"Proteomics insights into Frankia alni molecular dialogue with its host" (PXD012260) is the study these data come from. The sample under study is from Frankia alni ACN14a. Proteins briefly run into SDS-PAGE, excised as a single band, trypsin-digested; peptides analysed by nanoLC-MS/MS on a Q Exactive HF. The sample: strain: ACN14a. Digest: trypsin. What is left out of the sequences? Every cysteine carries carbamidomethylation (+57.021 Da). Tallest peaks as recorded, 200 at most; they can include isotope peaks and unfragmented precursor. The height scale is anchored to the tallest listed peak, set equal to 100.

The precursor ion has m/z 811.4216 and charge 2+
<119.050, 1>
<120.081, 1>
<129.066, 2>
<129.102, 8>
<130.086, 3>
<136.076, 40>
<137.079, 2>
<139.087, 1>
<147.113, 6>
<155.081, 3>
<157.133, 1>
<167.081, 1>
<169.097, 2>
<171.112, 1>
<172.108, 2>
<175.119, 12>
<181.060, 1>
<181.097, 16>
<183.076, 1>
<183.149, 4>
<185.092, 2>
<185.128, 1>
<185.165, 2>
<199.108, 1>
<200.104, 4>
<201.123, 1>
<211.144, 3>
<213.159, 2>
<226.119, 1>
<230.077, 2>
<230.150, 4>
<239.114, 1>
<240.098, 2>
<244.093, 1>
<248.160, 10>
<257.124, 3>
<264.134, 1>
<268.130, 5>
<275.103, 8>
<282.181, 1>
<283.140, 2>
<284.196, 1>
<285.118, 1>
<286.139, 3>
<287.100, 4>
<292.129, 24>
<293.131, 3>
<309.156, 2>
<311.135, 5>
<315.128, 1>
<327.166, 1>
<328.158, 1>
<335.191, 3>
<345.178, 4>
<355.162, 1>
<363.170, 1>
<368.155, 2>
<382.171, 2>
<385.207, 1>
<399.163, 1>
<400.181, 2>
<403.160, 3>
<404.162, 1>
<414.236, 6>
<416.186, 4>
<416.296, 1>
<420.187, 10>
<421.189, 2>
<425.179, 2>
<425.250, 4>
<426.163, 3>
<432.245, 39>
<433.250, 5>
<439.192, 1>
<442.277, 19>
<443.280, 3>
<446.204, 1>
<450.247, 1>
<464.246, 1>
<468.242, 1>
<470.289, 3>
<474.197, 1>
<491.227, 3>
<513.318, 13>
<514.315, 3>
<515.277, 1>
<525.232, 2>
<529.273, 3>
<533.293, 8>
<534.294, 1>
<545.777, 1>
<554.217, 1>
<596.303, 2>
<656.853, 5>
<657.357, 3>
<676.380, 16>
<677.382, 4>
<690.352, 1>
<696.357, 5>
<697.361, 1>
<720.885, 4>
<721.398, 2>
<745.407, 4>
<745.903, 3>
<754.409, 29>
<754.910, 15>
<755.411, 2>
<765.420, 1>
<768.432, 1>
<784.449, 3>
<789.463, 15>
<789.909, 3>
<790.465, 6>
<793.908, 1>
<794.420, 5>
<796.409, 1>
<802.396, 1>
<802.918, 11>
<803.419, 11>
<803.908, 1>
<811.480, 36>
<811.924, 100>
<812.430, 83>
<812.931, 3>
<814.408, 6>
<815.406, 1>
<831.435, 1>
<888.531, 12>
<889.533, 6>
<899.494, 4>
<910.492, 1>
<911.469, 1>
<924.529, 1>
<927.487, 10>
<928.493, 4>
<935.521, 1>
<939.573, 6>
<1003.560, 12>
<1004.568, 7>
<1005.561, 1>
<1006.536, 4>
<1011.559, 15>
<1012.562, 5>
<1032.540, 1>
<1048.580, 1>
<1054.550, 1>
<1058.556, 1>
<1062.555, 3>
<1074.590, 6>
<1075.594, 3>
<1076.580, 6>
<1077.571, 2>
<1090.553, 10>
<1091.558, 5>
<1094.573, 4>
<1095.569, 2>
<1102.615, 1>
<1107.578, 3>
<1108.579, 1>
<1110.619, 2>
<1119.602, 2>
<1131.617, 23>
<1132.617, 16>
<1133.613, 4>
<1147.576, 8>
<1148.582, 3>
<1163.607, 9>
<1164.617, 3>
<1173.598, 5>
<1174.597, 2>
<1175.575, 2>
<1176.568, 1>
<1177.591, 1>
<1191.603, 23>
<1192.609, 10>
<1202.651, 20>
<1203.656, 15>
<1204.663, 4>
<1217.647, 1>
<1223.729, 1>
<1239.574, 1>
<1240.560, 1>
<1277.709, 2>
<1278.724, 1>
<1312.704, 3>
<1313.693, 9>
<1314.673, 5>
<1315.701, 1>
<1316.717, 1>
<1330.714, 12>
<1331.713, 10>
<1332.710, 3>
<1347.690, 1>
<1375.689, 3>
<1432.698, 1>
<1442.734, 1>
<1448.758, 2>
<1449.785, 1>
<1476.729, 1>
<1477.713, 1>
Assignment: YQQAGADVLYAPGLR, probability 0.99
Monoisotopic mass: 1620.8260 Da
Error: +1.6 ppm
Explained intensity: 37%
Bond coverage: 11 of 14
Source protein: Carboxyvinyl-carboxyphosphonate phosphorylmutase (FRAAL1747, Q0RPX9)
Protein positions: 173-187
Taxon: Frankia alni
Precursor neutral mass: 1620.829 Da
Order taken from the database: Y1-Q2, P12-L14
Interpreted peaks: 136.076 is imm(Y), 292.129 is b2, 1131.617 is y11, 1202.651 is y12, 442.277 is y4, 1132.617 is y11 13C, 676.380 is y6, 789.463 is y7, 1203.656 is y12 13C, 513.318 is y5, 175.119 is y1, 888.531 is y8, 1003.560 is y9, 1330.714 is y13, 802.918 is precursor-NH3^2+, 803.419 is precursor-NH3^2+ 13C, 1331.713 is y13 13C, 420.187 is b3, 1313.693 is y13-NH3, 275.103 is b2-NH3, 1004.568 is y9 13C, 889.533 is y8 13C, 790.465 is y7 13C, 1074.590 is y10, 656.853 is y13-H2O^2+, 425.250 is y4-NH3, 677.382 is y6 13C, 200.104 is int. QA, 1204.663 is y12 13C2, 1133.613 is y11 13C2, 720.885 is y14-H2O^2+, 657.357 is y13-H2O^2+ 13C, 257.124 is int. QQ, 1075.594 is y10 13C, 286.139 is int. ADV, 155.081 is int. PG, 1332.710 is y13 13C2, 1312.704 is y13-H2O, 443.280 is y4 13C, 293.131 is b2 13C, 491.227 is b4, 403.160 is b3-NH3, 137.079 is imm(Y) 13C, 185.165 is int. VL-CO, 169.097 is int. AP, 172.108 is int. QA-CO, 213.159 is int. VL, 421.189 is b3 13C, 129.066 is int. AG, 315.128 is int. AGAD, 171.112 is int. GL, 474.197 is b4-NH3, 404.162 is b3-NH3 13C, 264.134 is a2, 244.093 is int. GAD, 226.119 is int. APG